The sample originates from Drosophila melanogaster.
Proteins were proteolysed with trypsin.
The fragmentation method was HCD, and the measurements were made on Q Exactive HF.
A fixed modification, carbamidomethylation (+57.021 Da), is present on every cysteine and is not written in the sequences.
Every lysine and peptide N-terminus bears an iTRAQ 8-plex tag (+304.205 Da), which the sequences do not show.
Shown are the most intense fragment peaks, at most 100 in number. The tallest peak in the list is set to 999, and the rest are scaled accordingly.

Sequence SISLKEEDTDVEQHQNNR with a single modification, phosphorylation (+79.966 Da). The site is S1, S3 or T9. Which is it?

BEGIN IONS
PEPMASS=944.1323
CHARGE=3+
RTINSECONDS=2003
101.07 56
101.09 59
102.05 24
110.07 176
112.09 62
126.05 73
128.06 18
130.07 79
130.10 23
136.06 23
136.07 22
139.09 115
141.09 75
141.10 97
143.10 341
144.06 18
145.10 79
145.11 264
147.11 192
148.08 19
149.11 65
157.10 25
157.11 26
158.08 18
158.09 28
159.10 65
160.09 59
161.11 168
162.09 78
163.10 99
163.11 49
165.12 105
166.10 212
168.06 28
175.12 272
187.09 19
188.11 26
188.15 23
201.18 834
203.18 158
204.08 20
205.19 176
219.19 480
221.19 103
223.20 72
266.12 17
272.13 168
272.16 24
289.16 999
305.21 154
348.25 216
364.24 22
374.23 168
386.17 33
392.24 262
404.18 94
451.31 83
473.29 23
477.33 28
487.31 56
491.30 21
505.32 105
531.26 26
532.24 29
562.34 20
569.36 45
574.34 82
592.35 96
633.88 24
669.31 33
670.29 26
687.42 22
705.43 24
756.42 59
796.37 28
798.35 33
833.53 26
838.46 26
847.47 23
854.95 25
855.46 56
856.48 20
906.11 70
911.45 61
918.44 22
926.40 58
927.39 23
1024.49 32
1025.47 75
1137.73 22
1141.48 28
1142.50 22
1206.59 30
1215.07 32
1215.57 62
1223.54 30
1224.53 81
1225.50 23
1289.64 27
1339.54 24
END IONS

The site that agrees with b5++ at 569.36, b3 at 592.35 and b6++ at 633.88 is T9 and not S3. b1 at 392.24, b2 at 505.32 and b3 at 592.35: consistent with T9, not with S1. It is on T9, making the peptide SISLKEEDT(+79.97)DVEQHQNNR.

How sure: 99%
Fragment annotation: y1 (175.12); y2 (289.16); y4 (531.26); y6 (796.37); y8 (1024.49); b1 (392.24); b2 (505.32); b3 (592.35); b5 (1137.73); b5++ (569.36); b6++ (633.88); y1-H2O (157.11); y1-NH3 (158.09); y2-NH3 (272.13); y3-NH3 (386.17); b2-H2O (487.31); b3-H2O (574.34); b4-H2O (687.42); a2 (477.33); immonium Q (101.07); immonium E (102.05); immonium H (110.07); immonium R-NH3 (112.09); cleaved tag (305.21)